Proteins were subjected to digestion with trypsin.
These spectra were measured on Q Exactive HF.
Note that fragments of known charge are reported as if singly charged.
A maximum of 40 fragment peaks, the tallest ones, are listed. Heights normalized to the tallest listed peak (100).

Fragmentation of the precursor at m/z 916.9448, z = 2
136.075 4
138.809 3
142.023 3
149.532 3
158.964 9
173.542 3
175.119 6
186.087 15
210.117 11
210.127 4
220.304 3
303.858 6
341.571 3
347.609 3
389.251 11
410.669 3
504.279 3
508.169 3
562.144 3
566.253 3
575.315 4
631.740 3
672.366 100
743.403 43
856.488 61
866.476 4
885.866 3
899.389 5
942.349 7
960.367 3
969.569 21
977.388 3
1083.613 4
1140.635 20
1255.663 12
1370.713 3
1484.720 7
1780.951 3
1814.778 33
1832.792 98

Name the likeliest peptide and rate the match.
GQYDNDGNILAPADTIR
Match confidence: near certain, 99%

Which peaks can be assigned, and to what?
672.366,y_6
856.488,y_8
743.403,y_7
969.569,y_9
1140.635,y_11
186.087,b_2
1255.663,y_12
389.251,y_3
1484.720,y_14
175.119,y_1
575.315,y_5
1083.613,y_10
136.075,Imm-Y
960.367,b_9-NH3
508.169,int YDND
504.279,y_4
977.388,b_9

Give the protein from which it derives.
Uncharacterized protein (NCAV_1551, A0A2K5ASU5), residues 103 to 119.

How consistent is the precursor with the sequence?
Calculated m/z 916.9423 implies an error of +2.7 ppm.

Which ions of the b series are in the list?
b2 and b9.

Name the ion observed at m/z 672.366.
At m/z 672.366: y_6, corresponding to the last 6 residues (PADTIR), charge 1+.